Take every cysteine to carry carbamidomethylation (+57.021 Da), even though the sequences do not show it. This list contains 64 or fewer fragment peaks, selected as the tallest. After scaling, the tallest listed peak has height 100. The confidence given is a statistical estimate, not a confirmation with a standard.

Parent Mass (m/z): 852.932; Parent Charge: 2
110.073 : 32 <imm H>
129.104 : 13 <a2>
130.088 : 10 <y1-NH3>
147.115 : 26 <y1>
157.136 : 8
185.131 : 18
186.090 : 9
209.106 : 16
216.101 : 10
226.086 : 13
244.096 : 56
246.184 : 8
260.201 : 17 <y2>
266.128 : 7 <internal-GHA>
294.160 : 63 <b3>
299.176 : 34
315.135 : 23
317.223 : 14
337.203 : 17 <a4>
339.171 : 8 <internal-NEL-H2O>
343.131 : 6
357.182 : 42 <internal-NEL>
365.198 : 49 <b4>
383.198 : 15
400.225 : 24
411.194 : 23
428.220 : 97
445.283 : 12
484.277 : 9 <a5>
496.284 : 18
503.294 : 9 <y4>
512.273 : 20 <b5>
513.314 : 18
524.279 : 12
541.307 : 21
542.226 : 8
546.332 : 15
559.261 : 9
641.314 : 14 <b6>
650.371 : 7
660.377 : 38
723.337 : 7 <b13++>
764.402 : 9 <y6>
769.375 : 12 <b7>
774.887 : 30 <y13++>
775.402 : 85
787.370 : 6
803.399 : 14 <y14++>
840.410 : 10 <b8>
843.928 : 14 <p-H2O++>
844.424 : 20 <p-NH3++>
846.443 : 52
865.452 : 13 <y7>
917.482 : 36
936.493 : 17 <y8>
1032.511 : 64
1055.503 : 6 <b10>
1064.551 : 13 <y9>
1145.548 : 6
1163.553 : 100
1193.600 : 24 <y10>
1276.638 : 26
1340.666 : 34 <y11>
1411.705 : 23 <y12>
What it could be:
1. VGHAFEQATNFNELK | almost certain
Modifications: none
Chemical formula: C76H113N21O24
Bond coverage: 13 of 14
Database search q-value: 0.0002
Protein: Glutamyl-tRNA(Gln) amidotransferase subunit A (gatA, A0A1D2L951)
Residues: 466-480
Taxon: Brochothrix thermosphacta
Precursor neutral mass: 1703.849 Da

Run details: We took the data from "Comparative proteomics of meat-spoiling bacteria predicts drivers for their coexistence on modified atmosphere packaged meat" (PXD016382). Recorded for this sample: material: bacterial cells; medium: meat simulation medium; time: exponential growth phase. enzyme=trypsin. Measured on Q Exactive HF-X (HCD).